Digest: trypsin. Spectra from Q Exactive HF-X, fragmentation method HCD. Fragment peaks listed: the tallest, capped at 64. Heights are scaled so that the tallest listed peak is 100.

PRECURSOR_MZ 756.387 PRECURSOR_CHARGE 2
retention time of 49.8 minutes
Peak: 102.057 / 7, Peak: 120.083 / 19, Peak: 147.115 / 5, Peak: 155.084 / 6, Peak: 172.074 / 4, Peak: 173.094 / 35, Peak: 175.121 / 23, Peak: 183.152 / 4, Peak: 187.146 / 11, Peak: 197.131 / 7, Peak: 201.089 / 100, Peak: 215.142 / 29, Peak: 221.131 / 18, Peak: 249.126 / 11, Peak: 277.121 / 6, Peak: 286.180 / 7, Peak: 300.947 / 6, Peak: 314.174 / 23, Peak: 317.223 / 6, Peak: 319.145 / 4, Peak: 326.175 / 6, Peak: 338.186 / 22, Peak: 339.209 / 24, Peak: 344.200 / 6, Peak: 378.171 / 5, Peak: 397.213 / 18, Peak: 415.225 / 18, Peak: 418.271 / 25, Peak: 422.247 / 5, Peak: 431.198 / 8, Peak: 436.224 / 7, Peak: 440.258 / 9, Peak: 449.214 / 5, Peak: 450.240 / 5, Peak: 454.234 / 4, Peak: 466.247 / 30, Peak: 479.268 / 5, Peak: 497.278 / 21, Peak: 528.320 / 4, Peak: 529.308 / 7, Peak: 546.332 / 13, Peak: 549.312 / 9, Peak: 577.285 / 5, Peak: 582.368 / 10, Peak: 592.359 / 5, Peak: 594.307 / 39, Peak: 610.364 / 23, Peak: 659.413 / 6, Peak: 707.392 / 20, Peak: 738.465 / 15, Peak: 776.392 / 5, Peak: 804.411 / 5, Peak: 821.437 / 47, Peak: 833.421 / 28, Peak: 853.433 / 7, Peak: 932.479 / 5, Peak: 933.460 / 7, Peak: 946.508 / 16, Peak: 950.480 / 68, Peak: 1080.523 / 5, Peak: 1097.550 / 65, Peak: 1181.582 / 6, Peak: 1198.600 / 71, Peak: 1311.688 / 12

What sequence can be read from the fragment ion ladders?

The precursor ion at m/z 756.387 carries charge 2+, so its neutral mass is 1510.759 Da.

For the y series, read from the C-terminus and start from water plus a proton (19.018):
y1 175.121: +156.103 = R
y2 338.186: +163.065 = Y
y3 466.247: +128.061 = Q
y4 594.307: +128.060 = Q
y5 707.392: +113.085 = L/I
y6 821.437: +114.045 = N
y7 950.480: +129.043 = E
y8 1097.550: +147.070 = F
y9 1198.600: +101.050 = T
y10 1311.688: +113.088 = L/I
Between the last y ion and the whole peptide (MH+): 200.08 = a mass that would fit A + E, or C + P

The b-ion series, read from the N-terminus, with a start of 1.007 (one proton):
b2 201.089: +200.082 = a mass that would fit A + E, or C + P
b3 314.174: +113.085 = L/I
b4 415.225: +101.051 = T

Combined: [200.082]LTFENLQQYR. These steps give only the mass of each gap. L stands for leucine or isoleucine, which have the same mass.

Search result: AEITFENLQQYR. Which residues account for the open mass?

The gap of 200.082 is AE, calculated 200.080.
Total: 1510.742 Da calculated, 1510.759 Da from the precursor.

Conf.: high, 99%
Assigned peaks: 201.089: b2 | 1198.600: y9 | 950.480: y7 | 1097.550: y8 | 821.437: y6 | 594.307: y4 | 173.094: a2 | 466.247: y3 | 215.142: int(IT) | 175.121: y1 | 314.174: b3 | 338.186: y2 | 707.392: y5 | 120.083: imm. F | 397.213: b4-H2O | 221.131: int(TF-CO) | 415.225: b4 | 1311.688: y10 | 249.126: int(TF) | 187.146: int(IT-CO) | 102.057: imm. E | 197.131: int(IT-H2O) | 933.460: y7-NH3 | 286.180: a3 | 277.121: int(FE) | 1181.582: y9-NH3 | 577.285: y4-NH3 | 1080.523: y8-NH3 | 932.479: y7-H2O | 804.411: y6-NH3 | 378.171: int(TFE)